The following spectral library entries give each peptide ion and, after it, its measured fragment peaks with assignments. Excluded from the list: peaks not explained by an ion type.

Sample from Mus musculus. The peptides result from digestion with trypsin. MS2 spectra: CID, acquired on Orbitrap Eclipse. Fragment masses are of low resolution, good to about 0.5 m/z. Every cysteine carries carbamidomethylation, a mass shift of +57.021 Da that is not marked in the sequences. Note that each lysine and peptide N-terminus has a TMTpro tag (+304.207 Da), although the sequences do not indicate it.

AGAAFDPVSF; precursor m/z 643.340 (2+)
[253.1, 19] y2;[449.3, 45] y4;[450.3, 3] y4 iso1;[564.4, 25] y5;[575.4, 10] b4;[634.3, 14] precursor-H2O 2+;
[711.3, 7] y6;[722.4, 33] b5;[782.4, 6] y7;[837.5, 100] b6;[838.5, 4] b6 iso1;[1033.6, 77] b8
Chance of being right: 99%

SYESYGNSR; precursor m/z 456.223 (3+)
[136.0, 17] immonium Y;[342.4, 50] y6 2+;[376.2, 16] y3;[433.3, 100] y4;[555.4, 22] b2;[596.4, 25] y5;
[683.3, 20] y6;[684.4, 30] b3;[685.4, 6] b3 iso1;[753.4, 28] b4-H2O;[771.4, 16] b4
Chance of being right: 99%